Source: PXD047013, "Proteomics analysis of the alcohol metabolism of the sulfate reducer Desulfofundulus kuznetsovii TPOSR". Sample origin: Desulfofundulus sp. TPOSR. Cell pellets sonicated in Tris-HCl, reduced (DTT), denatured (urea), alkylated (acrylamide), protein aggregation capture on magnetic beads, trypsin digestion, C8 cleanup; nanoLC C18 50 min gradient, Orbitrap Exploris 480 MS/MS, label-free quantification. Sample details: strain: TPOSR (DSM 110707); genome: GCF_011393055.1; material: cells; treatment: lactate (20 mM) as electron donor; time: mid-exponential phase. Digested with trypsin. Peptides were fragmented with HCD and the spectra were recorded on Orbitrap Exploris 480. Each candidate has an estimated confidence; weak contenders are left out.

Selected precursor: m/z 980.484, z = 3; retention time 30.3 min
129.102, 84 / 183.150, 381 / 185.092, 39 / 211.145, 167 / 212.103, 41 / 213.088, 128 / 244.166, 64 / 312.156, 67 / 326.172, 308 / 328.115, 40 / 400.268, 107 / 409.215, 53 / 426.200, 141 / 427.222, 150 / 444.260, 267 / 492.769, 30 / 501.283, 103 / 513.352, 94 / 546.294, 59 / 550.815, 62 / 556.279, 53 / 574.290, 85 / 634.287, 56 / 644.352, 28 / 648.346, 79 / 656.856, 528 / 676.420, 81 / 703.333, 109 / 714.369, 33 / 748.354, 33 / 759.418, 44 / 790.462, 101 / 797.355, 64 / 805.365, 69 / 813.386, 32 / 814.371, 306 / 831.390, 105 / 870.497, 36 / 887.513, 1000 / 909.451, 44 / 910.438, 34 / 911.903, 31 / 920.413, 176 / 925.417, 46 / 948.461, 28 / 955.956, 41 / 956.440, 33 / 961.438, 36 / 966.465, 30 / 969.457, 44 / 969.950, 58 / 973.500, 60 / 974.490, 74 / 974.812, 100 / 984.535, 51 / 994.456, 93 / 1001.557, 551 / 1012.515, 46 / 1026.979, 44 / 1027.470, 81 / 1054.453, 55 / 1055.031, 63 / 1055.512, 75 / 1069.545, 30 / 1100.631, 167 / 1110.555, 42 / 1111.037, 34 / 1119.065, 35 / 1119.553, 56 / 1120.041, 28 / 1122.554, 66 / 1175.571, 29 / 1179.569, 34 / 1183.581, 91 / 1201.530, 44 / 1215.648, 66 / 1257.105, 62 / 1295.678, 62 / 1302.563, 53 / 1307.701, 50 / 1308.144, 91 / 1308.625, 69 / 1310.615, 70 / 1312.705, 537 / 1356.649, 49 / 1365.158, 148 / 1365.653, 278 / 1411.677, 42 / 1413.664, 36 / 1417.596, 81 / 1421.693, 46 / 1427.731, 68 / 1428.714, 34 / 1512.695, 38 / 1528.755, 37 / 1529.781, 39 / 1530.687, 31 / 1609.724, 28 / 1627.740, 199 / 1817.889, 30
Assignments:
ion	m/z
y2 +PK	244.166
y3 +R	400.268
y4 +I	513.352
y5 +Y	676.420
y6 +N	790.462
y7 +P	887.513
y7^2	444.260
y8 +N	1001.557
y8^2	501.283
y9 +V	1100.631
y9^2	550.815
y10 +D	1215.648
y11 +P	1312.705
y11^2	656.856
y12 +D	1427.731
y12^2	714.369
y16	1817.889
y16^2	909.451
y17^2 +K	973.500
y18^2 +Y	1055.031
y19^2 +Q	1119.065
y20^2 +E	1183.581
y21^2 +F	1257.105
y23^2 +DT	1365.158
y23^3	910.438
y24^2 +L	1421.693
b2 +PL	211.145
b3 +D	326.172
b4 +T	427.222
b5 +F	574.290
b6 +E	703.333
b7 +Q	831.390
b8 +Y	994.456
b9 +K	1122.554
b10 +G	1179.569
b11 +M	1310.615
b12 +T	1411.677
b13 +T	1512.695
b14 +D	1627.740
b14^2	814.371
b16^2 +PD	920.413
b17^2 +V	969.950
b18^2 +N	1026.979
y1-H2O	129.102
y7-NH3	870.497
y8-NH3	984.535
y8-NH3^2	492.769
y11-NH3	1295.678
y11-NH3^2	648.346
y19-NH3^2	1110.555
y23-NH3^2	1356.649
b4-H2O	409.215
b5-H2O	556.279
b7-H2O	813.386
b13-NH3^2	748.354
b14-H2O	1609.724
b14-H2O^2	805.365
b16-NH3^2	911.903
b17-NH3^2	961.438
a2	183.150
a5	546.294
a8	966.465
prec-H2O^3	974.490
prec-NH3^3	974.812
DP-CO internal	185.092
NP internal	212.103
DP internal	213.088
PDV internal	312.156
DPD internal	328.115
PDVN internal	426.200
PNYIR internal	644.352
y23^2 isotope	1365.653
Candidates, best first:
#1 PLDTFEQYKGMTTDPDVNPNYIRPK (0.99)
Modifications: none | Backbone bonds with an ion: 23 of 24 | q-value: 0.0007